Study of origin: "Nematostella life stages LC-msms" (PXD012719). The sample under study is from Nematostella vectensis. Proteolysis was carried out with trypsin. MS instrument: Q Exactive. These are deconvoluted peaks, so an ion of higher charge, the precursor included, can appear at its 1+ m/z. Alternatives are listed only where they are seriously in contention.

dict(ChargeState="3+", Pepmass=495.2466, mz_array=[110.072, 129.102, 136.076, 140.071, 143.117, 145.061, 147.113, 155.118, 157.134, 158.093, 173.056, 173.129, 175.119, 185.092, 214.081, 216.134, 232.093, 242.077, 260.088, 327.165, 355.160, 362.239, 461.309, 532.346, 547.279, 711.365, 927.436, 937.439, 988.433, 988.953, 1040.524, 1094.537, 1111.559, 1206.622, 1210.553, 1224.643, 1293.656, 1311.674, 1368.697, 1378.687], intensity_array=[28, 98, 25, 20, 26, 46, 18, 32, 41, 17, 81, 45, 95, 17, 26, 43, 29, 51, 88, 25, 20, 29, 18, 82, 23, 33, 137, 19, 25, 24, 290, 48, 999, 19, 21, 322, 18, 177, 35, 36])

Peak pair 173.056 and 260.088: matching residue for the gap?
The difference is 87.032, which corresponds to serine (S), residue mass 87.032.

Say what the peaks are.
y1 +R 175.119, y5 711.365, y7 +SE 927.436, y8 +I 1040.524, y9 +A 1111.559, y10 +I 1224.643, y11 +S 1311.674, y12 +G 1368.697, b2 +DG 173.056, b3 +S 260.088, y1-NH3 158.093, y9-NH3 1094.537, y9-H2O++ 547.279, y10-H2O 1206.622, y11-H2O 1293.656, b3-H2O 242.077, b4-H2O 355.160, a2 145.061, a3 232.093, Imm-H 110.072

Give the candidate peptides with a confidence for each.
DGSIAISERENHR (99%)

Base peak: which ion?
The peak at m/z 1111.559 belongs to y9, i.e. the last 9 residues (AISERENHR), charge 1+.

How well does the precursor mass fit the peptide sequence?
Calc. m/z 495.2464, error +0.3 ppm.